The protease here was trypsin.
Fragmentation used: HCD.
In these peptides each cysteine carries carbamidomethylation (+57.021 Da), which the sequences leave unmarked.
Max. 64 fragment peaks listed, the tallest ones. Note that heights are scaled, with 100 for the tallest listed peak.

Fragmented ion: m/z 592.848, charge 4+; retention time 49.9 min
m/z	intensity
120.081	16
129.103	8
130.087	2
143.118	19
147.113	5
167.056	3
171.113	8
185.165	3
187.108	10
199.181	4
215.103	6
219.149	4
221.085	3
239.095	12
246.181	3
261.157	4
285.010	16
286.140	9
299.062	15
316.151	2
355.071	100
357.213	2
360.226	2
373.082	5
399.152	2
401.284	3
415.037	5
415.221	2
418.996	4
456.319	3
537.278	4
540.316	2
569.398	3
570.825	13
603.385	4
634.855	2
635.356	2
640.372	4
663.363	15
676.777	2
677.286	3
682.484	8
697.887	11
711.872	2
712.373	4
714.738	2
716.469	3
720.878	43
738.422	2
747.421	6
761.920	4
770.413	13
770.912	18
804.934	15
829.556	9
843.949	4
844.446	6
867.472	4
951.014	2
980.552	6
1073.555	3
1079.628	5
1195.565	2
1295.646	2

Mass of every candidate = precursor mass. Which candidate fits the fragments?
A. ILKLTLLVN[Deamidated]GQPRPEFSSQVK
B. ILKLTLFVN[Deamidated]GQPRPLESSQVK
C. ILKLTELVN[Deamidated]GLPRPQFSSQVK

B fits best.

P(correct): 99%
Marked peaks: 147.11 y1+; 246.18 y2+; 570.83 y10++; 634.86 y11++; 663.36 y12++; 720.88 y13++; 770.41 y14++; 843.95 y15++; 951.01 y17++; 714.74 y19+++; 569.40 b5+; 682.48 b6+; 829.56 b7+; 129.10 y1-H2O+; 130.09 y1-NH3+; 357.21 y3-NH3+; 711.87 y13-H2O++; 199.18 a2+; 360.23 LFV internal; 456.32 LKLT internal; 120.08 Imm-F; 635.36 y11++ iso1; 770.91 y14++ iso1; 844.45 y15++ iso1